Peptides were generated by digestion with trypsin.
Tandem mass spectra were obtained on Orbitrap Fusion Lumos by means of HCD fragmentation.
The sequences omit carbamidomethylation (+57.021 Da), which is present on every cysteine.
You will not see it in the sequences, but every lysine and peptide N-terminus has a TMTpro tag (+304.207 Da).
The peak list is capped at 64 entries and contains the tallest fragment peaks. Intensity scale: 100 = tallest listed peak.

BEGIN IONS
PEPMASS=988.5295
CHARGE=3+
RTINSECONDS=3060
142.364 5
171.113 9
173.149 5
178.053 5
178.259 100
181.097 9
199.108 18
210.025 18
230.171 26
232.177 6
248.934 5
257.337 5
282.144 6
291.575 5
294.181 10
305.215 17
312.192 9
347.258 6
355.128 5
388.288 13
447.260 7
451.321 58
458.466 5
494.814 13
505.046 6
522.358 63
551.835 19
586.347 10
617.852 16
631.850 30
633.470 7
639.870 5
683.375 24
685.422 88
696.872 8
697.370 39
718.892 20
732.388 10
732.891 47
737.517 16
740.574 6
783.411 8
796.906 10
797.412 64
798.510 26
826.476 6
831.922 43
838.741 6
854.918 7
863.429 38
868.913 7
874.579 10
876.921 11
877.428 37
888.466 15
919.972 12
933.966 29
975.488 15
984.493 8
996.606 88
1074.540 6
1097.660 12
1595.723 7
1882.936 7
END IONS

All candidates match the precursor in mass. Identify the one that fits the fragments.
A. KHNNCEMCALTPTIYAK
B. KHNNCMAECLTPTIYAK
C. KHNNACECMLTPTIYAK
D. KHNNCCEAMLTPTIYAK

B
How many b and y ions does each candidate match? 14 for A, 17 for B, 13 for C and 14 for D.

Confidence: 99%
Peak assignments:
- y1, 451.321
- y2, 522.358
- y3, 685.422
- y4, 798.510
- y6, 996.606
- y7, 1097.660
- b1, 737.517
- b2, 874.579
- b3^2, 494.814
- b4^2, 551.835
- b5^2, 631.850
- b6^2, 697.370
- b7^2, 732.891
- b8^2, 797.412
- b9^2, 877.428
- b10^2, 933.966
- b11^2, 984.493
- b9-NH3^2, 868.913
- b11-H2O^2, 975.488
- b13-H2O^2, 1074.540
- TP-CO internal, 171.113
- TP-H2O internal, 181.097
- TP internal, 199.108
- LTP-H2O internal, 294.181
- LTP internal, 312.192
- whole tag, 305.215